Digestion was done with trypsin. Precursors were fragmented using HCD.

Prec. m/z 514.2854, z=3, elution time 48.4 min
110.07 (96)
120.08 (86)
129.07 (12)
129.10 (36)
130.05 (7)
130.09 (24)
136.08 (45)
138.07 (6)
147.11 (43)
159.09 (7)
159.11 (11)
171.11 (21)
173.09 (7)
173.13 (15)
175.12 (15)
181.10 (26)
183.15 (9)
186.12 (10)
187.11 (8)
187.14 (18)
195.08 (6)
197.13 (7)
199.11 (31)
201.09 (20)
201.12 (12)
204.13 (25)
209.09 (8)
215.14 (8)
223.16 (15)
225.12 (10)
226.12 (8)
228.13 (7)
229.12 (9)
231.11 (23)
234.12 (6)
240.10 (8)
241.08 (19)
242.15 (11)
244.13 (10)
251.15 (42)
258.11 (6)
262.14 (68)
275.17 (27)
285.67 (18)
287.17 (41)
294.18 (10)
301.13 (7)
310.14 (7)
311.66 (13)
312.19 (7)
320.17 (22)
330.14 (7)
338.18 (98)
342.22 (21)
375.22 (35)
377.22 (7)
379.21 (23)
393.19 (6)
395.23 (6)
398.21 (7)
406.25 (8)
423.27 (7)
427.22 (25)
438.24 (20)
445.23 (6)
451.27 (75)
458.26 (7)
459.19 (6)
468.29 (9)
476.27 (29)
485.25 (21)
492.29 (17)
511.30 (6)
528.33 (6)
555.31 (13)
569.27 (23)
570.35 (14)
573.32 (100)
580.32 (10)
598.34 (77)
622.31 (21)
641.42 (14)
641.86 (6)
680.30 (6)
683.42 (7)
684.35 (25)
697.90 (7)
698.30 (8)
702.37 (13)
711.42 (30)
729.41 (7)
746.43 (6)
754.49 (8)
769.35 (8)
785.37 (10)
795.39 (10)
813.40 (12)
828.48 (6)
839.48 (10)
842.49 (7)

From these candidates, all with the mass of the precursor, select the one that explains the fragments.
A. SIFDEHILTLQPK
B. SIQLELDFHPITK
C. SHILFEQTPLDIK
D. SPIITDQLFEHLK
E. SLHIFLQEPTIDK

E, sequence SLHIFLQEPTIDK.

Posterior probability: 99%
Assignments: 573.32 y5, 338.18 b3, 110.07 immonium H, 120.08 immonium F, 598.34 b5, 451.27 b4, 262.14 y2, 147.11 y1, 251.15 int(LH), 287.17 y5²⁺, 129.10 y1-H2O, 375.22 y3, 199.11 int(PT), 711.42 b6, 476.27 y4, 181.10 int(PT-H2O), 427.22 int(PTID), 684.35 y6-H2O, 130.09 y1-NH3, 320.17 b3-H2O, 171.11 int(PT-CO), 187.14 int(TI-CO), 223.16 int(LH-CO), 173.13 a2, 702.37 y6, 555.31 y5-H2O, 201.12 b2, 813.40 y7-NH3, 242.15 int(LQ), 244.13 y2-H2O, 294.18 int(PTI-H2O), 580.32 b5-H2O, 839.48 b7, 229.12 int(ID), 215.14 int(TI), 240.10 int(QE-H2O), 458.26 y4-H2O, 312.19 int(PTI), 683.42 a6, 423.27 a4, 197.13 int(TI-H2O), 258.11 int(QE), 511.30 int(LHIF)